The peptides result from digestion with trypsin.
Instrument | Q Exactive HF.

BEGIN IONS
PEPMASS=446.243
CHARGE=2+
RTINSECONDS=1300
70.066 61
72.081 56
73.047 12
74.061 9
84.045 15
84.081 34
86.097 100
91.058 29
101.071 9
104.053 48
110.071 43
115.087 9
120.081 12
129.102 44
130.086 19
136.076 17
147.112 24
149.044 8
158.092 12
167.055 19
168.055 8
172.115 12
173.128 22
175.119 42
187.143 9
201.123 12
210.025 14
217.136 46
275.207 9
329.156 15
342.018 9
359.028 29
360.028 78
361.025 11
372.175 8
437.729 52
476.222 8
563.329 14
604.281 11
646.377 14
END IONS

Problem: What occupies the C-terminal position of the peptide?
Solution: Arginine (R)

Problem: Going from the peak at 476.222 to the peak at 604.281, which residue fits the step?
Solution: The spacing comes out at 128.059. That corresponds to glutamine (Q), residue mass 128.059.

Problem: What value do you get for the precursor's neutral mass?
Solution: Computed: 890.471 Da. Method: (m/z − 1.00728) × 2.

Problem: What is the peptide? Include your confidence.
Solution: RGDFQLR - 0.95

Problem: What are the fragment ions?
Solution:
175.119	y1
563.329	y4
329.156	b3
476.222	b4
604.281	b5
158.092	y1-17
437.729	parent-17^2+
84.045	Q-17 immonium
86.097	L/I immonium
101.071	Q immonium
120.081	F immonium

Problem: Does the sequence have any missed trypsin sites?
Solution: Yes, 1: after R1.

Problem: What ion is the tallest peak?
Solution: The peak at m/z 86.097 comes from L/I immonium, that is, the immonium ion of leucine or isoleucine.